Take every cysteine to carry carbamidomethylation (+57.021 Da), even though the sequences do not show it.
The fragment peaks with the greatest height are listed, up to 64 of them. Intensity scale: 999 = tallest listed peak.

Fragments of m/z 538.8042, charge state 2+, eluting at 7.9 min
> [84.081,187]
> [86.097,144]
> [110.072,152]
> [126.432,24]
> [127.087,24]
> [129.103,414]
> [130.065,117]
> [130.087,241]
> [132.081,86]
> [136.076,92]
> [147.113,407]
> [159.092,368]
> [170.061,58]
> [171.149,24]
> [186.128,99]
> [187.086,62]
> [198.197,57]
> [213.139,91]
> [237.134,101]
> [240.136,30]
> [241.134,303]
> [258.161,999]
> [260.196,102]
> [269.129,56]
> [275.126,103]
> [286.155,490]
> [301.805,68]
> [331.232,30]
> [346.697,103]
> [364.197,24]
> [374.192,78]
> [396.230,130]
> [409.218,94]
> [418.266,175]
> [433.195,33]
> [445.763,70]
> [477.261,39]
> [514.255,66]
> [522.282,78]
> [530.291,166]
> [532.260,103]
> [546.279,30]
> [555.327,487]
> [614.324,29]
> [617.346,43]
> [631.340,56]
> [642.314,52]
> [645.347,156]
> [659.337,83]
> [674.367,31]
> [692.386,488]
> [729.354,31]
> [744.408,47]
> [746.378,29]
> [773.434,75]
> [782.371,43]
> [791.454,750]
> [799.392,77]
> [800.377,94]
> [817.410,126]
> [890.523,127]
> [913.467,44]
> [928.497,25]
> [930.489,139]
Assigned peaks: 147.113 = y1, 260.196 = y2, 331.232 = y3, 418.266 = y4, 555.327 = y5, 692.386 = y6, 346.697 = y6^2+, 791.454 = y7, 396.230 = y7^2+, 890.523 = y8, 445.763 = y8^2+, 286.155 = b2, 522.282 = b4, 659.337 = b5, 746.378 = b6, 817.410 = b7, 930.489 = b8, 129.103 = y1-H2O, 130.087 = y1-NH3, 674.367 = y6-H2O, 773.434 = y7-H2O, 799.392 = b7-H2O, 258.161 = a2, 530.291 = precursor-NH3^2+, 237.134 = int(VH), 275.126 = int(HH), 374.192 = int(VHH), 409.218 = int(HSAL), 433.195 = int(HHSA), 84.081 = immonium K-NH3, 86.097 = immonium L/I, 110.072 = immonium H, 159.092 = immonium W
Best candidate: WVVHHSALK
P(correct): 99%
Runners-up: -
PTMs: none; Molecular formula: C51H77N15O11; Calculated monoisotopic mass: 1075.5927 Da; Precursor mass error: +1.1 ppm; Explained intensity: 77%; Bonds covered: 8 of 8; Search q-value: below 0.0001; Protein match: NADP-dependent oxidoreductase domain-containing protein (SMACR_09251, A0A8S8ZJJ8); Precursor neutral mass: 1075.594 Da

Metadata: Sampled organism(s): Sordaria macrospora. Conditions of this sample: strain: R19027 (wild type); genotype: wild type; genome: PRJNA391581; material: mycelium; time: 7 days; medium: BMM liquid medium; method: trypsin digestion, pH 8. Proteins were proteolysed with trypsin.